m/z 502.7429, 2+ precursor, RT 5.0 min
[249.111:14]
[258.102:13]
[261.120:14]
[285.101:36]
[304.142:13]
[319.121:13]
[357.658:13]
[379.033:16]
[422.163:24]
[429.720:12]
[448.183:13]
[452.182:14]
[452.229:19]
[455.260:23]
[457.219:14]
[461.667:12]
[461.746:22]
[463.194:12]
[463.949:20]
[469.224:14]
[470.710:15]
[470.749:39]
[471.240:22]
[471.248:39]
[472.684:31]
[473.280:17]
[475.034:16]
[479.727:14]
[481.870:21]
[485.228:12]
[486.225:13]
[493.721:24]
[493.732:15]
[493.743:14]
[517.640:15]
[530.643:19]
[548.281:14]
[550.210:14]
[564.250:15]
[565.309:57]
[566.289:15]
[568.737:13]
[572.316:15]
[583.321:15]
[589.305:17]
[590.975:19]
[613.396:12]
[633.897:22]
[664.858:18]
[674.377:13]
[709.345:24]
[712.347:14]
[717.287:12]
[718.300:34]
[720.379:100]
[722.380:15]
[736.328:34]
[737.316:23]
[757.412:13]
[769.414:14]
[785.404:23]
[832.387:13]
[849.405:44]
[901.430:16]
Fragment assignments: y4+ = 455.260; y5+ = 583.321; y6+ = 720.379; b2+ = 285.101; b3+ = 422.163; b4+ = 550.210; b6+ = 736.328; b7+ = 849.405; y5-H2O+ = 565.309; y5-NH3+ = 566.289; b6-H2O+ = 718.300; b7-CH4SO+ = 785.404; b7-NH3+ = 832.387; p-H2O++ = 493.732
Rank 1: M[+15.9949]HHQSVLH
Reliability: secure
Alternatives: none
Modifications: oxidation on M1
Mass error: +5.4 ppm
Intensity explained: 35%
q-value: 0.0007
Source protein: Delta-aminolevulinic acid dehydratase (Alad, P10518)
Position in protein: 1-8
Measured neutral mass: 1003.471 Da
Order not fixed by the main ion series: M1-H2, S5-V6

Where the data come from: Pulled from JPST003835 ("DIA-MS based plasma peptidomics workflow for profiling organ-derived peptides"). Taxon: Mus musculus. The sample: material: liver; extract: endogenous peptide extract. Enzyme field: none; sample not digested. Tandem mass spectra were obtained on timsTOF HT.